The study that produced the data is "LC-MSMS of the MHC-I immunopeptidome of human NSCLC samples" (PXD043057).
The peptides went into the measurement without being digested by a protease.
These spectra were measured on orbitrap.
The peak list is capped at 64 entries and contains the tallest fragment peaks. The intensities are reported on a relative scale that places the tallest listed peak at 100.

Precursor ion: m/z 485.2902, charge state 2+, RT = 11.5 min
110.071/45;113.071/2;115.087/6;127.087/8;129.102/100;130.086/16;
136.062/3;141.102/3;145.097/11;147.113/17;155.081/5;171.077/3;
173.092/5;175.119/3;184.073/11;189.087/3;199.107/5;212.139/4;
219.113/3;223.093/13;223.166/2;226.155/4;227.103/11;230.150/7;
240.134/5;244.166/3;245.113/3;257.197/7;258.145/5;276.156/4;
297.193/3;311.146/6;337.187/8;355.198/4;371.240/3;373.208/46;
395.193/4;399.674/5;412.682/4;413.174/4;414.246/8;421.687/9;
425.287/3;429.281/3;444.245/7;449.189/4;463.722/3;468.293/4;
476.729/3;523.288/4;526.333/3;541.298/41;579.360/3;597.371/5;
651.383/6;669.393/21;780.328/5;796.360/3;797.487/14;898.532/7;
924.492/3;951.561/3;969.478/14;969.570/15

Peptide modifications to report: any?
Nope.

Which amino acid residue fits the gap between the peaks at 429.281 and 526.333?
A gap of 97.052 fits proline (P), residue mass 97.053.

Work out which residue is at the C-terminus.
That is lysine (K).

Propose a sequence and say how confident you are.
{"ATKKPAPEK": "secure"}

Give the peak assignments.
129.102 = y1-H2O; 373.208 = y3; 541.298 = y5; 669.393 = y6; 147.113 = y1; 130.086 = y1-NH3; 969.570 = p; 797.487 = y7; 145.097 = a2; 444.245 = y4; 898.532 = y8; 651.383 = y6-H2O; 173.092 = b2; 597.371 = b6; 155.081 = b2-H2O; 258.145 = y2-H2O; 395.193 = internal PAPE; 355.198 = y3-H2O; 276.156 = y2; 523.288 = y5-H2O; 297.193 = internal KPA; 526.333 = b5; 579.360 = b6-H2O; 425.287 = internal KKPA; 429.281 = b4

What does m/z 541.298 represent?
m/z 541.298 = y5; the last 5 residues (PAPEK), charge 1+.

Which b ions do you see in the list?
b2, b4, b5 and b6.